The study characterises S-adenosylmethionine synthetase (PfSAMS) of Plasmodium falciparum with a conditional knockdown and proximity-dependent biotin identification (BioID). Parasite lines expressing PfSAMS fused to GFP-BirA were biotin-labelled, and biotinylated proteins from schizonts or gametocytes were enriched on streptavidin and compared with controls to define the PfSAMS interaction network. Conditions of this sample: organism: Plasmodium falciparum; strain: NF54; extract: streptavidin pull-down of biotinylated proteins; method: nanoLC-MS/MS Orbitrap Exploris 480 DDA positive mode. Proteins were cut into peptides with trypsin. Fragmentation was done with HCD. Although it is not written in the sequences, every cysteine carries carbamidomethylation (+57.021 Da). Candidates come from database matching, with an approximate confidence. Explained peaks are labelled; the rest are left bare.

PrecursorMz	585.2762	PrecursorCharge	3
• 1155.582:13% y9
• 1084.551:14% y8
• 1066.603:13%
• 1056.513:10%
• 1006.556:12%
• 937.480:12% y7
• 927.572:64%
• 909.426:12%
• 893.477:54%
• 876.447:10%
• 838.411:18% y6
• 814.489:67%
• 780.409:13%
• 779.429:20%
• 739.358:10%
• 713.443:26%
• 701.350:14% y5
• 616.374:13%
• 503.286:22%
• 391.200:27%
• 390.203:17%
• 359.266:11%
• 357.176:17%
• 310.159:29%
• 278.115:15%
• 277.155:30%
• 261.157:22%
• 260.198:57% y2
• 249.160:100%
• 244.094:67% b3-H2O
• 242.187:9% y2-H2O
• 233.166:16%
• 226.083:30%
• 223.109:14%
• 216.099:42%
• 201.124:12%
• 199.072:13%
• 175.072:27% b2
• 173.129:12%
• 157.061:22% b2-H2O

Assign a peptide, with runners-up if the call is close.
SSSSSYAFVHYYDLK
Match confidence: very strong
Further peaks fit a co-eluting peptide: YLNYILNEK, charge 2, m/z 585.32; its peaks: b2 = 277.155 | b3 = 391.200 | y4 = 503.286 | y6 = 779.429 | y7 = 893.477 | y8 = 1006.556